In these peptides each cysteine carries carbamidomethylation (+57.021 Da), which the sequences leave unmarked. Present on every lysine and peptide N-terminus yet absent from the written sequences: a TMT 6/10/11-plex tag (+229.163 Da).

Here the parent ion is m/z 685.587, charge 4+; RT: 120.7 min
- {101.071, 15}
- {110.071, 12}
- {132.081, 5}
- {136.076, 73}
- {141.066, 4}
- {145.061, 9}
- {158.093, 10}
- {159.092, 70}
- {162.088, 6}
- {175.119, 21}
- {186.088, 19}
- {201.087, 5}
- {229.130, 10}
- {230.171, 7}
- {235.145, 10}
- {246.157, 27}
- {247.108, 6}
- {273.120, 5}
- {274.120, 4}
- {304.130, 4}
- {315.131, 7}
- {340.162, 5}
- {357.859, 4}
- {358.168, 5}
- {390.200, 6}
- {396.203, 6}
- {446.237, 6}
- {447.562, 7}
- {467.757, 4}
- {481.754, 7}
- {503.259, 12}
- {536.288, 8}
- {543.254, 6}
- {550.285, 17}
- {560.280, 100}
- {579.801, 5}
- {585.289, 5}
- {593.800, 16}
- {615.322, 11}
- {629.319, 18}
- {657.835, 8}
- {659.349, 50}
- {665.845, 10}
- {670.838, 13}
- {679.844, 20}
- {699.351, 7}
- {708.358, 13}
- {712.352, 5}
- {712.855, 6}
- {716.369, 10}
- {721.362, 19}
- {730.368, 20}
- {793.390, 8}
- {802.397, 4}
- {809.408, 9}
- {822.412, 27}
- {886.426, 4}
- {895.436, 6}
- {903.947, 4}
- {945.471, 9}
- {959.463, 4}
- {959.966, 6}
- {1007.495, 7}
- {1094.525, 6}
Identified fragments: y6 = 560.280, immonium Y = 136.076, immonium W = 159.092, y7 = 659.349, y2 = 246.157, y8 = 822.412, y1 = 175.119, b10²⁺ = 679.844, b11²⁺ = 730.368, int. NA = 186.088, b11-H2O²⁺ = 721.362, b9²⁺ = 629.319, b7²⁺ = 550.285, b8²⁺ = 593.800, immonium Q = 101.071, b10-H2O²⁺ = 670.838, y5 = 503.259, immonium H = 110.071, y2-NH3 = 229.130, y1-NH3 = 158.093, int. SG = 145.061, b6-NH3 = 945.471, int. GGAE = 315.131, intact tag = 230.171, b6²⁺ = 481.754, y10 = 1007.495, b14²⁺ = 895.436, b8³⁺ = 396.203, y6-NH3 = 543.254, y11 = 1094.525, b15²⁺ iso1 = 959.966, y4 = 446.237, b8-NH3²⁺ = 585.289, int. AE = 201.087, int. SGQ = 273.120, b15²⁺ = 959.463, b14-H2O²⁺ = 886.426, int. WS = 274.120
Putative peptide: NNYRNAHSATTWSGQYVGGAEAR
Probability correct: 99%
PTMs: only the fixed ones
Theoretical neutral mass: 2738.3112 Da
Bond coverage: 16 of 22
Protein: Streptavidin (P22629)
Protein's organism: Streptomyces avidinii
Neutral mass: 2738.319 Da
Order taken from the database: N1-A6, A20-E21

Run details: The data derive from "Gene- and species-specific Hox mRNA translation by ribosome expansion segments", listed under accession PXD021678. The sample under study is from Mus musculus. Sample details: strain: C3H/10T1/2; material: cell lysate; extract: 4xS1m aptamer RNA pulldown, RNase A eluate. The digest was prepared with trypsin. Acquired on LTQ Orbitrap Elite with HCD.